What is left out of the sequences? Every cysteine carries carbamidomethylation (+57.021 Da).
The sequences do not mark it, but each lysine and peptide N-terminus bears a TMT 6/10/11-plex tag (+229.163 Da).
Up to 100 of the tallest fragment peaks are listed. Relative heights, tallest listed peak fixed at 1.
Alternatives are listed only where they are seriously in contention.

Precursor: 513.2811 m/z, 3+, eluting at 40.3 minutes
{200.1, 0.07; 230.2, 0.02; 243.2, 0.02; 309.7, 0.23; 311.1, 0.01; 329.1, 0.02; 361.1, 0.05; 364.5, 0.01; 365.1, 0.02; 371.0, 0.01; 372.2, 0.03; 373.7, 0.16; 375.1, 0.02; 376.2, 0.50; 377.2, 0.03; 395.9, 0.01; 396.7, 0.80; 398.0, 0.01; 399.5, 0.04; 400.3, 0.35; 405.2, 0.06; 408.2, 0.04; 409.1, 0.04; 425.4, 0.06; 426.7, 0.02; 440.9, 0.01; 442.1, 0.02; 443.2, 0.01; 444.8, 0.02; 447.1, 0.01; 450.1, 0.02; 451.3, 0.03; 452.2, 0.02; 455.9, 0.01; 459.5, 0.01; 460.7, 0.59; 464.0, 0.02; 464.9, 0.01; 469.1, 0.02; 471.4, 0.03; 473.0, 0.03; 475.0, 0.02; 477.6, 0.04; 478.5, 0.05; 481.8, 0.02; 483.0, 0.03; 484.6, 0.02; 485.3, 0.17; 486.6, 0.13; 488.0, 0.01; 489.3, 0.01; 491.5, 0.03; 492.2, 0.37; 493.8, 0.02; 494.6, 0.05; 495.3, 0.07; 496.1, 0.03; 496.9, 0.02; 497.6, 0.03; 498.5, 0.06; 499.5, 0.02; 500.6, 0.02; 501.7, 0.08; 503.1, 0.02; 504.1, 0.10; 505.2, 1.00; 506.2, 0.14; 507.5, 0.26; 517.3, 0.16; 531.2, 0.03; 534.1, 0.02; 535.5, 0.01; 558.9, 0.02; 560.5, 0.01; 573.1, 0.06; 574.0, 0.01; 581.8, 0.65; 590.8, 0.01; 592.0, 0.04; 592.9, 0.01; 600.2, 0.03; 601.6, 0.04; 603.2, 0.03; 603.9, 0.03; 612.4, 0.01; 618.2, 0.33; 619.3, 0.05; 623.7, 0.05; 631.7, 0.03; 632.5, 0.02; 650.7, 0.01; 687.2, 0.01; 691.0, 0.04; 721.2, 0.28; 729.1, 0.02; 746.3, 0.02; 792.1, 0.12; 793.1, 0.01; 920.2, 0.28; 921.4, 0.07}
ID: SSGMEAQLEK (0.99)
Monoisotopic mass: 1536.8223 Da
Explained intensity: 68%
Cleavages seen: 5 of 9
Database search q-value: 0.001
Species: Mus musculus
Observed mass: 1536.821 Da
Annotation:
y2+ 505.2
b6++ 396.7
b9++ 581.8
b7++ 460.7
y1+ 376.2
y5-H2O++ 400.3
y3+ 618.2
b7+ 920.2
b5+ 721.2
parent-H2O+++ 507.5
y3++ 309.7
b8++ 517.3
y4++ 373.7
y2+ isotope 506.2
b6+ 792.1
y3+ isotope 619.3
y5++ 409.1
y1+ isotope 377.2
y4+ 746.3
b6+ isotope 793.1

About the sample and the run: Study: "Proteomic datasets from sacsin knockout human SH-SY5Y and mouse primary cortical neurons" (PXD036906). Sampled organism(s): Mus musculus. The protease used was trypsin. Fragmentation | CID. Fragment masses are of low resolution, good to about 0.5 m/z.